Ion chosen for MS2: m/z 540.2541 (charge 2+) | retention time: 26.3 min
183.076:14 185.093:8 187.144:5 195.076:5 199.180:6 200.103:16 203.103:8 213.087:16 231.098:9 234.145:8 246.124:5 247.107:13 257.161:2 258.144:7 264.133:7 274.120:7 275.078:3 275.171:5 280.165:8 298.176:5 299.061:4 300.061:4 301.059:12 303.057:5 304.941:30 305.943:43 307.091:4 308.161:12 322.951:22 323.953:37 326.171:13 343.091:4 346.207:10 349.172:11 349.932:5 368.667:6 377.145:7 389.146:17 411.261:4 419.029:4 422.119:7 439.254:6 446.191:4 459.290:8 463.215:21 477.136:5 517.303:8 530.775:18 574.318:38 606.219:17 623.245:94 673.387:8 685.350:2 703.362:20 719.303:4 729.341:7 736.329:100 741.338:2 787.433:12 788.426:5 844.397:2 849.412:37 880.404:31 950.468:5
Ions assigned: y3+ at 349.172 | y4+ at 463.215 | y5+ at 623.245 | y6+ at 736.329 | y6++ at 368.667 | y7+ at 849.412 | y8+ at 950.468 | b2+ at 231.098 | y4-NH3+ at 446.191 | y5-NH3+ at 606.219 | y6-NH3+ at 719.303 | b2-H2O+ at 213.087 | b3-H2O+ at 326.171 | b4-H2O+ at 439.254 | a2+ at 203.103 | LC[Carbamidomethyl] internal at 274.120 | C[Carbamidomethyl]N internal at 275.078 | C[Carbamidomethyl]NSD internal at 477.136
Top candidate: ETILC[Carbamidomethyl]NSDK - 99%
Molecular formula: C43H74N12O18S; Monoisotopic mass: 1078.4965 Da; Bonds covered: 6 of 8; Protein's organism: Homo sapiens; Neutral mass: 1078.494 Da; Stretches of unproven order: S7-K9

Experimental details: The biological source of the sample is Homo sapiens. Sample details: material: exosomes (extracellular vesicles) from AML blasts; clinical group: acute myeloid leukemia; method: LC-MS/MS, Q Exactive. Proteolytic enzyme: trypsin. Peptide fragmentation: HCD.